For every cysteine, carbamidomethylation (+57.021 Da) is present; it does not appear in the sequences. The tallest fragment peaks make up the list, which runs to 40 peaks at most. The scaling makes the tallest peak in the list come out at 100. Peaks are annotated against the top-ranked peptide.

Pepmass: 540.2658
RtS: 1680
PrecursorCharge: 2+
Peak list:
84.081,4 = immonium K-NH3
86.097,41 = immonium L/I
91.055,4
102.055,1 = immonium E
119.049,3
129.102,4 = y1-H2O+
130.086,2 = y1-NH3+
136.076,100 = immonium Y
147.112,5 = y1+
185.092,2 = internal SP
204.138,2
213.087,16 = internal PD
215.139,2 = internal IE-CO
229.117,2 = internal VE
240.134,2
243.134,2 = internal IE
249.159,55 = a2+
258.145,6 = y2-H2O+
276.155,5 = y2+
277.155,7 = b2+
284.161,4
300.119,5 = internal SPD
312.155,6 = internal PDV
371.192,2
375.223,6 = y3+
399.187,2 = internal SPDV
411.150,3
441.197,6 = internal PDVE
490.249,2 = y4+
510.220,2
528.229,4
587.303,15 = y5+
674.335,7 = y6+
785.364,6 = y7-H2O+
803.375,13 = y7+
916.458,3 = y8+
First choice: YIESPDVEK (confident, 99%)
Mods: none | Calculated monoisotopic mass: 1078.5183 Da | Precursor mass error: -1.1 ppm | Intensity explained: 92% | Cleavages seen: 8 of 8 | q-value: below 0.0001 | Source protein: Transcription initiation factor TFIID subunit 7 (TAF7, Q15545) | Protein's organism: Homo sapiens | Order not fixed by the main ion series: none

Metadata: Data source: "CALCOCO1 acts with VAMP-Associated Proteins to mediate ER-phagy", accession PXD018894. The sample under study is from Homo sapiens. GFP immunoprecipitation (µMACS), SDS-PAGE, in-gel reduction, alkylation and trypsin digestion, C18 tip cleanup; EASY-nLC1000 with 50 cm C18 EASY-Spray column, 50 min gradient; Q Exactive, data-dependent Top10. Recorded for this sample: strain: Flp-In T-REx HEK293; material: cell lysate; genotype: stable expression of EGFP-CALCOCO1; treatment: bait: EGFP-CALCOCO1; extract: GFP immunoprecipitate. Enzymatic digestion was performed using trypsin. Fragmentation: HCD; instrument: Q Exactive.